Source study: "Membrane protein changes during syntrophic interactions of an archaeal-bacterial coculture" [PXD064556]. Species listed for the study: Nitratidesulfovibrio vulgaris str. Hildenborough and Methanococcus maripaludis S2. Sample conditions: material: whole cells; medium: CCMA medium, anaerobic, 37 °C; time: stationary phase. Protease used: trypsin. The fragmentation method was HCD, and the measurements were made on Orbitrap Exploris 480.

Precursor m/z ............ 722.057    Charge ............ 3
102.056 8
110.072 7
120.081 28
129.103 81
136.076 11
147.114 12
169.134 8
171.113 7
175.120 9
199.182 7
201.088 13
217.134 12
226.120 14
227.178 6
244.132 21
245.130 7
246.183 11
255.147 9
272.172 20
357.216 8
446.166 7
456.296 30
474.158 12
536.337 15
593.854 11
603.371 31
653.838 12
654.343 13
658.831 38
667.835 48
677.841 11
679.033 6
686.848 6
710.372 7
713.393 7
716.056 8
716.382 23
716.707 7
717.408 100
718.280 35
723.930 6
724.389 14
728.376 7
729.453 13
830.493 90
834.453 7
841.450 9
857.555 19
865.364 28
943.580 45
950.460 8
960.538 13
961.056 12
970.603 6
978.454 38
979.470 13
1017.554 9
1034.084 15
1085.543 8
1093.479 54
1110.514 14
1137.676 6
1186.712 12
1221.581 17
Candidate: ERMWDFLDKLINFALPR [99%]
Mods: none; Elemental formula: C101H154N26O25S; Matched intensity: 61%; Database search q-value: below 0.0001; Source protein: Large ribosomal subunit protein uL5 (rplE, Q72CG8); Protein's organism: Nitratidesulfovibrio vulgaris
Labelled peaks: 102.056 is a1, 120.081 is F immonium, 175.120 is y1, 199.182 is internal LI-CO, 227.178 is internal LI, 244.132 is internal DK, 255.147 is y2-NH3, 272.172 is y2, 357.216 is internal LDK, 456.296 is y4, 536.337 is y9++, 593.854 is y10++, 603.371 is y5, 658.831 is b10-H2O++, 667.835 is b10++, 716.056 is precursor-H2O+++, 716.382 is precursor-NH3+++, 717.408 is y6, 723.930 is y12++, 830.493 is y7, 865.364 is b6, 943.580 is y8, 950.460 is a7, 978.454 is b7, 1093.479 is b8, 1186.712 is y10, 1221.581 is b9